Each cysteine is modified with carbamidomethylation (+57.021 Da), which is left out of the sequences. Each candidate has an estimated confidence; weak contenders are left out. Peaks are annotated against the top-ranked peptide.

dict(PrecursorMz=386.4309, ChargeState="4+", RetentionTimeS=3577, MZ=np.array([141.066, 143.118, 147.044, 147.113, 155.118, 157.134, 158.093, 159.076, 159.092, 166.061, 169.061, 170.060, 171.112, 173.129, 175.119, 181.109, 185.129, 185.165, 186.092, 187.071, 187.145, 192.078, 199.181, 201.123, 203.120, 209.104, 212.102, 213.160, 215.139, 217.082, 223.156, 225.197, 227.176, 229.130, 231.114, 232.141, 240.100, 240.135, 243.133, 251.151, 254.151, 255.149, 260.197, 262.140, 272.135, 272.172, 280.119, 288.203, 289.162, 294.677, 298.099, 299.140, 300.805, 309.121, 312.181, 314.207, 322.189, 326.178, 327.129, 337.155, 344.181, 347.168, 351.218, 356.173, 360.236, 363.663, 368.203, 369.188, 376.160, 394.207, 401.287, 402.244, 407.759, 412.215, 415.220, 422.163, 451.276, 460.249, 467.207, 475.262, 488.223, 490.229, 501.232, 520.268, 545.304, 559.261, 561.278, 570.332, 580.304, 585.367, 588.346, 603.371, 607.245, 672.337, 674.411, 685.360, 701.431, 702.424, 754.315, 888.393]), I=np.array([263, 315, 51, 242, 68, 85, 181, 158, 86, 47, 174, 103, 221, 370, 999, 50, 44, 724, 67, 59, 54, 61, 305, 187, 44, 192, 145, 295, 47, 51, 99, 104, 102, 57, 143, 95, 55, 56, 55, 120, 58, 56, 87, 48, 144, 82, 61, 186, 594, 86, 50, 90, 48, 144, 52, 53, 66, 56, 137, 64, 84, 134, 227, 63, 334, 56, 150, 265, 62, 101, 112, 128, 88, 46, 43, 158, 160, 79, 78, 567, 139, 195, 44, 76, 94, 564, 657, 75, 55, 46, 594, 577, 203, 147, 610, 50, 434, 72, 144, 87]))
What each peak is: {"y1": 147.113, "y2": 262.140, "y3": 422.163, "y4²⁺": 280.119, "y7": 888.393, "y8²⁺": 501.232, "b2": 187.071, "b10²⁺": 561.278, "b2-H2O": 169.061, "a2": 159.076}
Best hit: (fo)-GTFAHLSELHCDK (20%) or GT(fo)FAHLSELHCDK (10%)
Neutral mass: 1541.694 Da

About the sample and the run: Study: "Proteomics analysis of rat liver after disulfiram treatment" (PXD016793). Sample origin: Rattus norvegicus. Sample conditions: strain: Sprague-Dawley; material: liver; treatment: disulfiram; dose: 100 mg/kg body weight; medium: standard diet; time: 12 weeks. Proteolytic enzyme: trypsin. Tandem mass spectra were obtained on Q Exactive by means of HCD fragmentation.